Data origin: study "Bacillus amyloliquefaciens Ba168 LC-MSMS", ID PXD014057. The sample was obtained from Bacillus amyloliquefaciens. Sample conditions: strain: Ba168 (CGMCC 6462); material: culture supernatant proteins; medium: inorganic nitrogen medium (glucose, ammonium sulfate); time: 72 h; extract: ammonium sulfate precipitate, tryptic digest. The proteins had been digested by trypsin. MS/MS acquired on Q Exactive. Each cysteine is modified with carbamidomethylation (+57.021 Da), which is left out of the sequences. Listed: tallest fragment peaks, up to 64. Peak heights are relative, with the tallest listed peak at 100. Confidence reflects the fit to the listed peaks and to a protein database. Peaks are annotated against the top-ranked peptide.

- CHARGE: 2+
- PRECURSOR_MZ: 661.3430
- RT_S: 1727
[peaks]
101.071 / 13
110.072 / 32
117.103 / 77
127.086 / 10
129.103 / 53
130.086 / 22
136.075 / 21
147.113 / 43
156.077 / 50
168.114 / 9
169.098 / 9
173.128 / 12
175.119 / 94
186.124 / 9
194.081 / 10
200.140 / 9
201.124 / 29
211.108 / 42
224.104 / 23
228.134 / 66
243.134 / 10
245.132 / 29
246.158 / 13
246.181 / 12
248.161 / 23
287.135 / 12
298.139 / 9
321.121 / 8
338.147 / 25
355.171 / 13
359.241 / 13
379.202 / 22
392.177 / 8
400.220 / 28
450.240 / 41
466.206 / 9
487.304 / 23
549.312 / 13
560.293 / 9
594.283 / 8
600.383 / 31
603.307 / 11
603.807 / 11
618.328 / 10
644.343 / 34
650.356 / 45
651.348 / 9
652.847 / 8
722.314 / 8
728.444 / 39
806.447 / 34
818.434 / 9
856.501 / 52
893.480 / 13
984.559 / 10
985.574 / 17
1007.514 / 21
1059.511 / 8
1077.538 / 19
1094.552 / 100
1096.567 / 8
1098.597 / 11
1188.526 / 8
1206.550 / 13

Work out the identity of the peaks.
147.113: y(1), 248.161: y(2), 379.202: y(3), 450.240: y(4), 549.312: y(5), 650.356: y(6), 806.447: y(8), 893.480: y(9), 1007.514: y(10), 1094.552: y(11), 228.134: b(2), 129.103: y(1)-H2O, 130.086: y(1)-NH3, 1077.538: y(11)-NH3, 211.108: b(2)-NH3, 298.139: b(3)-NH3, 200.140: a(2), 101.071: Imm-Q

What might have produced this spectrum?
VQSNSGVTVAMTK
Est. probability: 0.99

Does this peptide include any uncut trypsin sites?
None present.

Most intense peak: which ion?
The signal at m/z 1094.552 corresponds to y(11), namely the last 11 residues (SNSGVTVAMTK), charge 1+.